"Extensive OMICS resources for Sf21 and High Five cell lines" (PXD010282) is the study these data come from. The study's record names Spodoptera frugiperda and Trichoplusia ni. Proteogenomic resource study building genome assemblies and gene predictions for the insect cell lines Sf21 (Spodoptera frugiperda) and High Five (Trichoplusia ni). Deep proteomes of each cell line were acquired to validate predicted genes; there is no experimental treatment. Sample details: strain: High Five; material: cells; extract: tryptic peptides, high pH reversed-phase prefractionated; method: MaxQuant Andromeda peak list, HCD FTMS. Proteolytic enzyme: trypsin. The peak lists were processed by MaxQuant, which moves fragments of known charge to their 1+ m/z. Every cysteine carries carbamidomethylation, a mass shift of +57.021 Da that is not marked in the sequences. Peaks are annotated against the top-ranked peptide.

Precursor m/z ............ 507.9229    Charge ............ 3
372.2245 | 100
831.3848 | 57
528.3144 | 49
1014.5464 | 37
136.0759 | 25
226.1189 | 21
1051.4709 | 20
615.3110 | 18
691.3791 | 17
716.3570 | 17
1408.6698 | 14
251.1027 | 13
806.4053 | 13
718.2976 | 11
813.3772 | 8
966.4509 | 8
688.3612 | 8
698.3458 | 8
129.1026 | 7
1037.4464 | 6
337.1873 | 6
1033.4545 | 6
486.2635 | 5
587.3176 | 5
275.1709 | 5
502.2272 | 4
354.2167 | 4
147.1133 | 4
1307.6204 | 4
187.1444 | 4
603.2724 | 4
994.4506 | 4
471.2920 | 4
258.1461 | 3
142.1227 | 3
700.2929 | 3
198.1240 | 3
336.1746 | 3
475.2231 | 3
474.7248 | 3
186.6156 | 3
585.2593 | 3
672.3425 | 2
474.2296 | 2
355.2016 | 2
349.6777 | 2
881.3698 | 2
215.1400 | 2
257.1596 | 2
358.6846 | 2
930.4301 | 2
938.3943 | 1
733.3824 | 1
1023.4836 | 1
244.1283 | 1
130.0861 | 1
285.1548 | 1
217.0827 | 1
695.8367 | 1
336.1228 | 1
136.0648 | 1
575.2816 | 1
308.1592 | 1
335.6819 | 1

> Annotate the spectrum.
y1 +K	147.1133
y2 +Q	275.1709
y3 +P	372.2245
y3 2+	186.6156
y4 +V	471.2920
y5 +G	528.3144
y6 +Y	691.3791
y7 +N[+0.9840]	806.4053
y11	1307.6204
y12 +T	1408.6698
b2 +LT	215.1400
b4 +RD	486.2635
b5 +E	615.3110
b5 2+	308.1592
b6 +T	716.3570
b6 2+	358.6846
b7 +N[+0.9840]	831.3848
b8 +Y	994.4506
b9 +G	1051.4709
y1-H2O	129.1026
y1-NH3	130.0861
y2-H2O	257.1596
y2-NH3	258.1461
y3-NH3	355.2016
y12-H2O 2+	695.8367
b3-NH3	354.2167
b6-H2O	698.3458
b6-H2O 2+	349.6777
b7-H2O	813.3772
b9-H2O	1033.4545
a2	187.1444
a5	587.3176
a6	688.3612
a8	966.4509
internal PQ-CO	198.1240
internal TN[+0.9840]	217.0827
internal PQ	226.1189
internal TRDE	502.2272
Imm-Y	136.0759

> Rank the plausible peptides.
{"LTRDETN[+0.9840]YGVPQK": "99%"}

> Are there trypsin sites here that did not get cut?
1 missed: after R3.

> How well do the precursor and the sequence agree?
Calculated m/z: 507.9230; error: -0.1 ppm.

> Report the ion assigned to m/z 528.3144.
For m/z 528.3144, the assignment is y5: the last 5 residues (GVPQK), charge 1+.